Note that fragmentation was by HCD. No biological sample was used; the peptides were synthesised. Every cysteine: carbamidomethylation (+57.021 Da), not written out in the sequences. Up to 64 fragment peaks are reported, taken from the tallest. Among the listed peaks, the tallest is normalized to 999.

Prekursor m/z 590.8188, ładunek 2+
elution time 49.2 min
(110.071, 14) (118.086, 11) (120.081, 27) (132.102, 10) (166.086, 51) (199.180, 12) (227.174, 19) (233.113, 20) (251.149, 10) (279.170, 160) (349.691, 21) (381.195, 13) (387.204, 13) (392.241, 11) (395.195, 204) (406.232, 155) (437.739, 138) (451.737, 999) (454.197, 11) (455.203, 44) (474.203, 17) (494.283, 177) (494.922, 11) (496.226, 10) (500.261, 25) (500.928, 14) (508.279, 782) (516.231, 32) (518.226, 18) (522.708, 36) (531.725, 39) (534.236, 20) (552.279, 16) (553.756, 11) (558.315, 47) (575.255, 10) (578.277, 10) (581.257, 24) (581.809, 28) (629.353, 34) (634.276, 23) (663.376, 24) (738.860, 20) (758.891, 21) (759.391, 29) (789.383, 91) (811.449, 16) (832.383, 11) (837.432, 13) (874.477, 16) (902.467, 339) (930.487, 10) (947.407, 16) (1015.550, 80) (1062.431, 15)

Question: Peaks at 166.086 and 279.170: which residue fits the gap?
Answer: The gap equals 113.084 and corresponds to leucine or isoleucine (L/I), which has a residue mass of 113.084.

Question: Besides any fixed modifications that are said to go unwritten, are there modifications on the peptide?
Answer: Nope.

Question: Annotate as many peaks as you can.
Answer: [(166.086, "y1"), (279.170, "y2"), (552.279, "y4"), (930.487, "y8"), (251.149, "b2"), (558.315, "b5"), (629.353, "b6"), (789.383, "b7"), (395.195, "b7(2+)"), (902.467, "b8"), (451.737, "b8(2+)"), (1015.550, "b9"), (508.279, "b9(2+)"), (874.477, "a8"), (581.809, "precursor-H2O(2+)"), (199.180, "internal LL-CO"), (227.174, "internal LL"), (387.204, "internal CLL"), (110.071, "Imm-H"), (120.081, "Imm-F")]

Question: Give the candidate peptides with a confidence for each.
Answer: HIHGIACLLF, 0.99

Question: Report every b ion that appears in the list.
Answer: b2, b5, b6, b7, b8 and b9.

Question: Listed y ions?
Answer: y1, y2, y4 and y8.